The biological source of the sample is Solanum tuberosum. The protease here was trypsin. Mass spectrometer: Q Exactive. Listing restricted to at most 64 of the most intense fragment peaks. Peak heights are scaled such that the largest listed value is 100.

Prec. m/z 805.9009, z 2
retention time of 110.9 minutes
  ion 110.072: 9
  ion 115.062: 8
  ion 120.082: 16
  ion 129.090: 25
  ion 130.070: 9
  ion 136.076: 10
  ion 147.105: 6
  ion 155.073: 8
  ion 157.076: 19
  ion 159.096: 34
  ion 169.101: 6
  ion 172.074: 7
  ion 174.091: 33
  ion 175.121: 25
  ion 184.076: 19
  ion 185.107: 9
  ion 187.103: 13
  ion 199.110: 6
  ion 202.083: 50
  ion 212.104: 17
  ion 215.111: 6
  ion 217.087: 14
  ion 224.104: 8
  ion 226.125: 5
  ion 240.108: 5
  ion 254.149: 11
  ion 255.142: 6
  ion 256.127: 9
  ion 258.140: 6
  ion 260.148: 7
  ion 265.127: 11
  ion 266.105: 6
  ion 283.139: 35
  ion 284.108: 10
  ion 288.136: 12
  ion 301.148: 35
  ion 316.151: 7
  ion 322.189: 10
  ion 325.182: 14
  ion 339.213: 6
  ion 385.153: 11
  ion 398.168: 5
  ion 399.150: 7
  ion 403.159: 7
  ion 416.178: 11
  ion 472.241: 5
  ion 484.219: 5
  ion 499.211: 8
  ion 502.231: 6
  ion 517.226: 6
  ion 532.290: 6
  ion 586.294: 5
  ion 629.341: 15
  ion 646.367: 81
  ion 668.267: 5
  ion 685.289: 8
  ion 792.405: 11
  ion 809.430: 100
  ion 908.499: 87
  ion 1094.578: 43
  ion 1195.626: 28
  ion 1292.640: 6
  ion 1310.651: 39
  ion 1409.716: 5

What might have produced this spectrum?
#1 NSVDTWVYPNLFR - 99%

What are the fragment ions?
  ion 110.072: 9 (?)
  ion 115.062: 8 (?)
  ion 120.082: 16 (imm(F))
  ion 129.090: 25 (?)
  ion 130.070: 9 (?)
  ion 136.076: 10 (imm(Y))
  ion 147.105: 6 (?)
  ion 155.073: 8 (?)
  ion 157.076: 19 (?)
  ion 159.096: 34 (?)
  ion 169.101: 6 (?)
  ion 172.074: 7 (?)
  ion 174.091: 33 (?)
  ion 175.121: 25 (y1)
  ion 184.076: 19 (?)
  ion 185.107: 9 (?)
  ion 187.103: 13 (?)
  ion 199.110: 6 (?)
  ion 202.083: 50 (b2)
  ion 212.104: 17 (PN internal)
  ion 215.111: 6 (?)
  ion 217.087: 14 (?)
  ion 224.104: 8 (?)
  ion 226.125: 5 (?)
  ion 240.108: 5 (?)
  ion 254.149: 11 (?)
  ion 255.142: 6 (?)
  ion 256.127: 9 (?)
  ion 258.140: 6 (?)
  ion 260.148: 7 (?)
  ion 265.127: 11 (?)
  ion 266.105: 6 (?)
  ion 283.139: 35 (b3-H2O)
  ion 284.108: 10 (?)
  ion 288.136: 12 (TW internal)
  ion 301.148: 35 (b3)
  ion 316.151: 7 (VDT internal)
  ion 322.189: 10 (y2)
  ion 325.182: 14 (?)
  ion 339.213: 6 (?)
  ion 385.153: 11 (DTW-H2O internal)
  ion 398.168: 5 (b4-H2O)
  ion 399.150: 7 (b4-NH3)
  ion 403.159: 7 (DTW internal)
  ion 416.178: 11 (b4)
  ion 472.241: 5 (?)
  ion 484.219: 5 (?)
  ion 499.211: 8 (b5-H2O)
  ion 502.231: 6 (VDTW internal)
  ion 517.226: 6 (b5)
  ion 532.290: 6 (y4-NH3)
  ion 586.294: 5 (?)
  ion 629.341: 15 (y5-NH3)
  ion 646.367: 81 (y5)
  ion 668.267: 5 (?)
  ion 685.289: 8 (b6-H2O)
  ion 792.405: 11 (y6-NH3)
  ion 809.430: 100 (y6)
  ion 908.499: 87 (y7)
  ion 1094.578: 43 (y8)
  ion 1195.626: 28 (y9)
  ion 1292.640: 6 (y10-H2O)
  ion 1310.651: 39 (y10)
  ion 1409.716: 5 (y11)

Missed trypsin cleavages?
No missed cleavages.

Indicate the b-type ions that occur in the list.
b2, b3, b4 and b5.

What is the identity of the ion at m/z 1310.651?
The m/z 1310.651 peak is y10, meaning the last 10 residues (DTWVYPNLFR), charge 1+.